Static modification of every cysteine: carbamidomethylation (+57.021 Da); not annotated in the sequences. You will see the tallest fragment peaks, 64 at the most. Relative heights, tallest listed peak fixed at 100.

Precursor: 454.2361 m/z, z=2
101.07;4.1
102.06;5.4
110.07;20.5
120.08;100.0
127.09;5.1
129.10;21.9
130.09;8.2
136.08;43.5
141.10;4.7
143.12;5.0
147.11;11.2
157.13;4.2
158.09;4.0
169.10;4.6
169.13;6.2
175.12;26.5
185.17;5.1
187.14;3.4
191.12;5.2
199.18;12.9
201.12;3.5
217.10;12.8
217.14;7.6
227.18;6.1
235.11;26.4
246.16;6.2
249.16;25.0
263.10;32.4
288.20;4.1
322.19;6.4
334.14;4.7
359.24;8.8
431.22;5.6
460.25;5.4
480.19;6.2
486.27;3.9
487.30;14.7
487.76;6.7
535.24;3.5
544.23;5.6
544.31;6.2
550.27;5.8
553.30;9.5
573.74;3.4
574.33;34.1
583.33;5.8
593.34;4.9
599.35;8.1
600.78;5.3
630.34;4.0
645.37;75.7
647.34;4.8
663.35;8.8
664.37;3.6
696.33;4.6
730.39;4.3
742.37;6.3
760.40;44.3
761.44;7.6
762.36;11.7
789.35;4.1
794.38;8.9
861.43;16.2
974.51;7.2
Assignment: FDASQLAR
Estimated confidence: 99%
PTMs: none | Formula: C39H62N12O13 | Monoisotopic mass: 906.4559 Da | Precursor error: +1.9 ppm | Cleavages seen: 7 of 7 | Taxon: Enterobacter cloacae | Order not shown by the fragments: none
Fragment annotation: Imm-Q = 101.07; Imm-F = 120.08; y1-NH3 = 158.09; y1 = 175.12; a2 = 235.11; y2 = 246.16; b2 = 263.10; b3 = 334.14; y3 = 359.24; y4 = 487.30; y5 = 574.33; y6 = 645.37; y7 = 760.40

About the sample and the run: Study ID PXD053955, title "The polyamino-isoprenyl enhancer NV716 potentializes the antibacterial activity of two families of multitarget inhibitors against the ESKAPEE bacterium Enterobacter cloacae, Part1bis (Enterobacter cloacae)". Sample organism: Enterobacter cloacae. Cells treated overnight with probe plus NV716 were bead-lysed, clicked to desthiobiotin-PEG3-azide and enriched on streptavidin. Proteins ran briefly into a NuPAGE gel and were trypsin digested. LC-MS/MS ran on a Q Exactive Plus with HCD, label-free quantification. Recorded for this sample: strain: ATCC 23355; material: cell lysate; extract: streptavidin enrichment of click-labelled proteins. Cleavage enzyme: trypsin. What were the spectra measured on? Q Exactive Plus. Where isotope peaks gave a fragment's charge, it was converted to its singly charged m/z.